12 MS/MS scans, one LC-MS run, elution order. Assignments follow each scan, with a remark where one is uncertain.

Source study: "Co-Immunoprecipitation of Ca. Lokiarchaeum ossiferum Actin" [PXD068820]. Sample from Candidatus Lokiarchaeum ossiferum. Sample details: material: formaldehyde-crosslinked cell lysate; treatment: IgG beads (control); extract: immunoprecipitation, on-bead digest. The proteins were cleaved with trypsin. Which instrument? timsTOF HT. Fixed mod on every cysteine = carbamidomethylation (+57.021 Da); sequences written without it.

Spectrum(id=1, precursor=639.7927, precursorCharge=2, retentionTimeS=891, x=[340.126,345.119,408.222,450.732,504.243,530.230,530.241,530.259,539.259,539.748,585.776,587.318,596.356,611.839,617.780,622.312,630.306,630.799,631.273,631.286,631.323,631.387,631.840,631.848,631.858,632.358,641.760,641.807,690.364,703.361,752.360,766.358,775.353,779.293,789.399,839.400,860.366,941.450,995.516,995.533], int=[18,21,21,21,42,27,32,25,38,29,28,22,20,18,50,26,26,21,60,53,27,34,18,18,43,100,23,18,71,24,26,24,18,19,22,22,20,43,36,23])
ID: ERITCDEEAR (prob. 60%)
Peak annotations: 631.273 is p-NH3++; 504.243 is y4; 779.293 is y6; 775.353 is b6

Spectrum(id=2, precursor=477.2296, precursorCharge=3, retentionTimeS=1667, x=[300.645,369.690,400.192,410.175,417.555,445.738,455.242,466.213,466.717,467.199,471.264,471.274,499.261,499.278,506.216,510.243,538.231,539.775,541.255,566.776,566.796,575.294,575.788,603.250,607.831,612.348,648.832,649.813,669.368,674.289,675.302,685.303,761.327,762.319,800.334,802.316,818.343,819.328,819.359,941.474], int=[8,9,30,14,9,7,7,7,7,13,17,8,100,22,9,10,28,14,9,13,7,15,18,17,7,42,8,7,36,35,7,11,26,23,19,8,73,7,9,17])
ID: NREVLGSANHAFD (prob. 99%)
PTMs: none
Mass error: -5.3 ppm
Cleavages seen: 10 of 12
Residues the ladder does not order: N1-E3
Peak annotations: 499.261 is b4; 818.343 is y8; 612.348 is b5; 669.368 is b6; 674.289 is y6; 400.192 is b3; 761.327 is y7; 800.334 is y8-H2O; 471.264 is a4; 603.250 is y5; 941.474 is b9; 575.294 is b11++; 410.175 is int SANH; 539.775 is b10++; 566.776 is b11-NH3++; 648.832 is b12++; 466.717 is y9++ M+1; 466.213 is y9++; 649.813 is y12-NH3++

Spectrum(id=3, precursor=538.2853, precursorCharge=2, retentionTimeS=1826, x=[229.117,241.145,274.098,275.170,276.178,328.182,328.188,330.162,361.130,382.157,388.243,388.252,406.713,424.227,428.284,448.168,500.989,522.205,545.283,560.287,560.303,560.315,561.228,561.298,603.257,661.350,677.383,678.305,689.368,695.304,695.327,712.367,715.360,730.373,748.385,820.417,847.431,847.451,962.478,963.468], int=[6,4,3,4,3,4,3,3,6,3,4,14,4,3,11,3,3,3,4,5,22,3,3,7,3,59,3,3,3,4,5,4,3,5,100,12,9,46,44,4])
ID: LDVSTGDIGAK (prob. 99%)
PTMs: none
Mass error: +0.3 ppm
Cleavages seen: 7 of 10
Residues the ladder does not order: G6-D7, G9-K11
Peak annotations: 748.385 is y8; 661.350 is y7; 847.451 is y9; 962.478 is y10; 560.303 is y6; 388.252 is y4; 229.117 is b2; 730.373 is y8-H2O; 275.170 is y3; 328.188 is b3; 424.227 is y9++

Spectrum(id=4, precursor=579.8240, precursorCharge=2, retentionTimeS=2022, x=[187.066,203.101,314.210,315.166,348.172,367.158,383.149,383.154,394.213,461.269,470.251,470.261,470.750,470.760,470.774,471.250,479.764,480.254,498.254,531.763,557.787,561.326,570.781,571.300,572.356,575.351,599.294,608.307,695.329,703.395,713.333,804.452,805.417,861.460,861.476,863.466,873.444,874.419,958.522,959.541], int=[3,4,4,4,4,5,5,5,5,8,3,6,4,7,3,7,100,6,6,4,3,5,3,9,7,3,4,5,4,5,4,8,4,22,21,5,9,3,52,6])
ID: SLPGTELSQVK (prob. 99%)
PTMs: none
Mass error: +3.7 ppm
Cleavages seen: 5 of 10
Residues the ladder does not order: S1-L2, E6-L7, S8-K11
Peak annotations: 479.764 is y9++; 958.522 is y9; 861.460 is y8; 571.300 is p-NH3++; 804.452 is y7; 461.269 is y4; 470.760 is y9-H2O++; 471.250 is y9-NH3++; 498.254 is int PGTEL; 703.395 is y6; 394.213 is y7-NH3++; 315.166 is int SQV

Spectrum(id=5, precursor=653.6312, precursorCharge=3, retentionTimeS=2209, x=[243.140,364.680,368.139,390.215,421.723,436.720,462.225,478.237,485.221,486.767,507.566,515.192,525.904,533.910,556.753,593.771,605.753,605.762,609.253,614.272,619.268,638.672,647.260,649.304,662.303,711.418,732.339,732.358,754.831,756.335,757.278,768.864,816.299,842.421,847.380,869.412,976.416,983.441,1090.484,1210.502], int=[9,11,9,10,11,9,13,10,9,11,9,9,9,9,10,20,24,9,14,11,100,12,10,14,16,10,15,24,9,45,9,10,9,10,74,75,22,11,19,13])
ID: GDIEHGFINEDIDNENK (prob. 90%)
PTMs: none
Mass error: +3.3 ppm
Cleavages seen: 7 of 16
Residues the ladder does not order: G1-G6, D13-K17
Peak annotations: 619.268 is y5; 869.412 is b8; 847.380 is y7; 756.335 is b7; 732.358 is y6; 605.753 is b11-NH3++; 976.416 is y8; 593.771 is y10-NH3++; 1090.484 is y9; 662.303 is b12-NH3++; 609.253 is b6; 1210.502 is b11-NH3; 614.272 is b11++; 983.441 is b9; 556.753 is b10++

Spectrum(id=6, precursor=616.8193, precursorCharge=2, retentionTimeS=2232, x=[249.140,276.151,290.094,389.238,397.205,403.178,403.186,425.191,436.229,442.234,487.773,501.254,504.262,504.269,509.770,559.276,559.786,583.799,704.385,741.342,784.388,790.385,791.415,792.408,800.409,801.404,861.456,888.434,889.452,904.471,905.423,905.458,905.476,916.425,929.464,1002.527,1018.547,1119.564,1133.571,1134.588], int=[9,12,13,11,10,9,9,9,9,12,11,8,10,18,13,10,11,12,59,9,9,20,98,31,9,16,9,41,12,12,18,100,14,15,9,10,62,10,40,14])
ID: VDINSSIDLEK (prob. 99%)
PTMs: none
Mass error: -4.5 ppm
Cleavages seen: 8 of 10
Residues the ladder does not order: S6-I7, E10-K11
Peak annotations: 905.458 is y8; 791.415 is y7; 1018.547 is y9; 704.385 is y6; 888.434 is y8-NH3; 1133.571 is y10; 504.269 is y4; 509.770 is y9++; 276.151 is y2; 442.234 is b4; 389.238 is y3; 403.186 is int SSID; 501.254 is y9-NH3++

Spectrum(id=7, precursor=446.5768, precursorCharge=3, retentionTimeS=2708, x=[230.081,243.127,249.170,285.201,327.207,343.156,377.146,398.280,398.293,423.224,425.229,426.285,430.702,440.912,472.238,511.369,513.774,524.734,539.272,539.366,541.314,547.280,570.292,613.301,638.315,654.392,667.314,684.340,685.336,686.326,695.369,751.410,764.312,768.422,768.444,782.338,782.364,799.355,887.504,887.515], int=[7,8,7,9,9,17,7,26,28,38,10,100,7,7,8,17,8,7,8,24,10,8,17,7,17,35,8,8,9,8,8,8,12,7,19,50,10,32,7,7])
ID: IRGVIDNFFEK (prob. 99%)
PTMs: none
Mass error: -4.0 ppm
Cleavages seen: 5 of 10
Residues the ladder does not order: I1-V4, F9-K11
Peak annotations: 426.285 is b4; 782.338 is y6-NH3; 423.224 is y3; 654.392 is b6; 799.355 is y6; 539.366 is b5; 768.444 is b7; 570.292 is y4; 511.369 is a5; 684.340 is y5; 751.410 is b7-NH3; 667.314 is y5-NH3; 377.146 is int DNF

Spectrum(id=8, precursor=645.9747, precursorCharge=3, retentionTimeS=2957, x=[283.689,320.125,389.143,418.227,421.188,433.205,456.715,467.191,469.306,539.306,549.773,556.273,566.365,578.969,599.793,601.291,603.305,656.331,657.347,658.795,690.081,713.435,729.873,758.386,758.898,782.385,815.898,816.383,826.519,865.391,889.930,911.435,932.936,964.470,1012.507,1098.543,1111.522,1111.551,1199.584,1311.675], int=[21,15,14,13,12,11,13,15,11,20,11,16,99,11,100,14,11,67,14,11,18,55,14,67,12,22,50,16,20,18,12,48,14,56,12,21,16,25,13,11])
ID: ASFDGFITSVENEHINR (prob. 98%)
PTMs: none
Mass error: -5.2 ppm
Cleavages seen: 9 of 16
Residues the ladder does not order: S2-F3, T8-V10, N12-E13, H14-R17
Peak annotations: 599.793 is y10++; 656.331 is y11++; 758.386 is y13++; 815.898 is y14++; 911.435 is y7; 782.385 is y6; 539.306 is y4; 320.125 is int FDG; 467.191 is int FDGF; 932.936 is y16++; 729.873 is y12++; 1311.675 is y11

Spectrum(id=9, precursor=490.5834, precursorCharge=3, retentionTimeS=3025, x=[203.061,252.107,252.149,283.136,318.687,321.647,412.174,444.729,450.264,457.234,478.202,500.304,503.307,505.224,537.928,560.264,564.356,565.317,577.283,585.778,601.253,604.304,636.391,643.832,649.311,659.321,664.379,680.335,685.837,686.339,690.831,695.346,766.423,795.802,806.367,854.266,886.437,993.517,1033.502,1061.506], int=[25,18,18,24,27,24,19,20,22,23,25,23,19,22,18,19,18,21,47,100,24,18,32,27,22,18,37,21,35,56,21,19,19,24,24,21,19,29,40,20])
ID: VSIHNLSDFFYK (prob. 90%)
PTMs: none
Mass error: -4.5 ppm
Cleavages seen: 6 of 11
Residues the ladder does not order: S2-I3, N5-L6, S7-D8, F10-K12
Peak annotations: 585.778 is y9++; 686.339 is y11++ M+1; 1033.502 is y8; 664.379 is b6; 685.837 is y11++; 806.367 is y6; 457.234 is y3; 604.304 is y4

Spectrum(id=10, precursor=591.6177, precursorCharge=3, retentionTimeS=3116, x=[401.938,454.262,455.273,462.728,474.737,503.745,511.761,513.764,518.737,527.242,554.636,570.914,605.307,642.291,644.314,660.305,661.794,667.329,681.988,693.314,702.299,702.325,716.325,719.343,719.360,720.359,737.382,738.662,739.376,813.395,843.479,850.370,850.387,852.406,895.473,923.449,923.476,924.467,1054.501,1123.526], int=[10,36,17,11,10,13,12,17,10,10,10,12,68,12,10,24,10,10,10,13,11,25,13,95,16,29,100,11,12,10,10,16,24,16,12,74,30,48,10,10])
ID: KDPLPDAWMNDFAPR (prob. 90%)
PTMs: none
Mass error: -2.2 ppm
Cleavages seen: 6 of 14
Residues the ladder does not order: K1-L4, P5-A7, F12-R15
Peak annotations: 737.382 is b7; 719.343 is y6; 923.449 is b8; 605.307 is y5; 454.262 is b4; 720.359 is b7-NH3; 702.325 is y6-NH3; 850.387 is y7; 660.305 is y11++; 719.360 is b7-H2O; 642.291 is b11++; 895.473 is a8; 1054.501 is b9; 518.737 is y8++

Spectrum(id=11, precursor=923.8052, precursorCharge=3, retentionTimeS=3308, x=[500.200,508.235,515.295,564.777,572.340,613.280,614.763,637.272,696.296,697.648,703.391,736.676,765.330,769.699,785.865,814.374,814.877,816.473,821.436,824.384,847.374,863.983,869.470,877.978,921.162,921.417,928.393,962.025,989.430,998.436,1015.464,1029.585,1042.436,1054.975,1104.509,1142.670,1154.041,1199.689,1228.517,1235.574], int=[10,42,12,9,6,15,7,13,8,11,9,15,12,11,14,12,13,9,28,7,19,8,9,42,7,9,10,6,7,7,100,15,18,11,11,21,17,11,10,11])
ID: RFTANIINVIGPETDIPAPDMNTGGR (prob. 90%)
PTMs: none
Mass error: +0.8 ppm
Cleavages seen: 8 of 25
Residues the ladder does not order: R1-I6, N8-V9, P12-D15, P17-A18, P19-R26
Peak annotations: 1015.464 is y10; 508.235 is y10++; 877.978 is b16++; 821.436 is b15++; 1142.670 is b10; 847.374 is y8; 613.280 is y12-H2O++; 1029.585 is b9; 785.865 is y15++; 814.877 is y16++ M+1; 814.374 is y16++; 515.295 is b9++; 1199.689 is b11; 564.777 is y11++; 816.473 is b7; 869.470 is b16-NH3++; 703.391 is b6; 998.436 is y10-NH3; 962.025 is b18++

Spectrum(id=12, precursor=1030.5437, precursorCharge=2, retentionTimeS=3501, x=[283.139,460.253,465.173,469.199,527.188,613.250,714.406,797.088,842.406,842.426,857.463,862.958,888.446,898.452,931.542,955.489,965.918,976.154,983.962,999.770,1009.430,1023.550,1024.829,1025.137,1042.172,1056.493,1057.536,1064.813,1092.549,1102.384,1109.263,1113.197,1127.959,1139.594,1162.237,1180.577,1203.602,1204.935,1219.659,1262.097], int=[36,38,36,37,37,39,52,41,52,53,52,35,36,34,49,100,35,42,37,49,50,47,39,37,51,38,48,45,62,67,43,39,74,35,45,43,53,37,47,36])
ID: LPSAMDQVLTFNPTVEVAK (prob. 60%)
Peak annotations: 955.489 is b9; 1203.602 is b11; 714.406 is y13-H2O++; 857.463 is y8; 842.406 is b8